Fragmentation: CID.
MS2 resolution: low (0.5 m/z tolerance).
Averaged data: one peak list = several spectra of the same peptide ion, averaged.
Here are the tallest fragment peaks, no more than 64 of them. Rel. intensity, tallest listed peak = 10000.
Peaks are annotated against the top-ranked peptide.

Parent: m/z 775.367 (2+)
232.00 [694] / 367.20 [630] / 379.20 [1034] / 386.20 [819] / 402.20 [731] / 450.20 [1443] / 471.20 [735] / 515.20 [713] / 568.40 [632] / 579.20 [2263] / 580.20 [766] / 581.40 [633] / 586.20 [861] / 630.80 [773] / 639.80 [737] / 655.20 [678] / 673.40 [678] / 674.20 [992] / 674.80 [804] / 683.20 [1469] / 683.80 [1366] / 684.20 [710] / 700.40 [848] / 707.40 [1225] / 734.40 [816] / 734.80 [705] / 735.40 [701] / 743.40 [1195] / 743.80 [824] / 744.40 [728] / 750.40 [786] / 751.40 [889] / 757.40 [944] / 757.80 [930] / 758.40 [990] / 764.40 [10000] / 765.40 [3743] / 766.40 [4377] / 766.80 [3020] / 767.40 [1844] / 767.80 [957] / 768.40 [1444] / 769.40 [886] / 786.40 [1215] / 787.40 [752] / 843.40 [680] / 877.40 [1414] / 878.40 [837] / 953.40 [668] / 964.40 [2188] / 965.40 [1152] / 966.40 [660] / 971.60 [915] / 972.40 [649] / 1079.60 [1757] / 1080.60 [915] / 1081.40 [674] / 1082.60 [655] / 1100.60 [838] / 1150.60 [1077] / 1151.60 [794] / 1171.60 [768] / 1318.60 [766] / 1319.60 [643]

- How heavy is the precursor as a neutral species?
  Taking the proton mass 1.00728 off the m/z and then multiplying by 2 gives 1548.719 Da.

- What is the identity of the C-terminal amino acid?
  Arginine, written R.

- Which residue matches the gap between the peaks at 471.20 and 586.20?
  They sit 115.00 apart, and that matches aspartate (D) (residue mass 115.03).

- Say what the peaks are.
  232.00 = y2, 379.20 = y3, 450.20 = y4, 579.20 = y5, 707.40 = y6, 764.40 = y7, 877.40 = y8, 964.40 = y9, 1079.60 = y10, 1150.60 = y11, 639.80 = y12++, 683.20 = y13++, 471.20 = b5, 586.20 = b6, 673.40 = b7, 786.40 = b8, 843.40 = b9, 971.60 = b10, 1100.60 = b11, 1171.60 = b12, 1318.60 = b13, 568.40 = b6-H2O, 655.20 = b7-H2O, 953.40 = b10-H2O, 758.40 = a8, 766.40 = prec-H2O++, 580.20 = y5 isotope, 765.40 = y7 isotope, 787.40 = b8 isotope, 878.40 = y8 isotope, 965.40 = y9 isotope, 972.40 = b10 isotope, 1080.60 = y10 isotope, 1151.60 = y11 isotope, 1319.60 = b13 isotope

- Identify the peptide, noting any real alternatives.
  IASQADSIGQEAM(+15.99)GR
Estimated confidence: near certain